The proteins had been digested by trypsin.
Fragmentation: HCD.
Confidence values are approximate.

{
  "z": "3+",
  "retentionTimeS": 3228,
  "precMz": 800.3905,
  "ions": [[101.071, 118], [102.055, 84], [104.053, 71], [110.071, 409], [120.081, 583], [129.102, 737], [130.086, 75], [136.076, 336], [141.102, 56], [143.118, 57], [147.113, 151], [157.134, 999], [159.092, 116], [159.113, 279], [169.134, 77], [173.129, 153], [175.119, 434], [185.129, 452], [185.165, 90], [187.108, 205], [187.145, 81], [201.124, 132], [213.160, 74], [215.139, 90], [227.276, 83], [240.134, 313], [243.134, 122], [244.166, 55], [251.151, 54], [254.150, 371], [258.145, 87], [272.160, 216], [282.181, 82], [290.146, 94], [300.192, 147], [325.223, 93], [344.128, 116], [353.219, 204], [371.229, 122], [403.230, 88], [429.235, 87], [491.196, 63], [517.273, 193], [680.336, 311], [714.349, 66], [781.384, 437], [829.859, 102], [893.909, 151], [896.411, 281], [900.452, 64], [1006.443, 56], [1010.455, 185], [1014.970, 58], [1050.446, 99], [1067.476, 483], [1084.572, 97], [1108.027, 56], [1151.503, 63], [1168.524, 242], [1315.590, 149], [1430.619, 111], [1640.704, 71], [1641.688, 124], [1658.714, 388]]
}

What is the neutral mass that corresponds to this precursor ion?
2398.150 Da = 3 × (m/z − 1.00728).

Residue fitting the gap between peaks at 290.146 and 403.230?
gap=113.084; residue=leucine or isoleucine (L/I); residue mass=113.084

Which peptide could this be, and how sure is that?
ALSVLEKPMDFTGNDTYNLDR
Conf.: very strong, 99%
Alternative assignments: none

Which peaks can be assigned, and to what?
  175.12 y_1
  290.15 y_2
  403.23 y_3
  517.27 y_4
  680.34 y_5
  781.38 y_6
  896.41 y_7
  1010.46 y_8
  1067.48 y_9
  1168.52 y_10
  1315.59 y_11
  1430.62 y_12
  1658.71 y_14
  829.86 y_14^2
  893.91 y_15^2
  1014.97 y_17^2
  1108.03 y_19^2
  185.13 b_2
  272.16 b_3
  371.23 b_4
  1084.57 b_10
  1050.45 y_9-NH3
  1151.50 y_10-NH3
  1640.70 y_14-H2O
  1641.69 y_14-NH3
  254.15 b_3-H2O
  353.22 b_4-H2O
  157.13 a_2
  244.17 a_3
  159.11 int. SV-CO
  173.13 int. LS-CO
  185.17 int. VL-CO
  187.11 int. SV
  201.12 int. LS
  213.16 int. VL
  215.14 int. LE-CO
  240.13 int. EK-H2O
  243.13 int. LE
  258.15 int. EK
  282.18 int. LSV-H2O
  300.19 int. LSV
  344.13 int. PMD
  429.24 int. SVLE
  491.20 int. PMDF
  102.06 imm(E)
  104.05 imm(M)
  120.08 imm(F)
  136.08 imm(Y)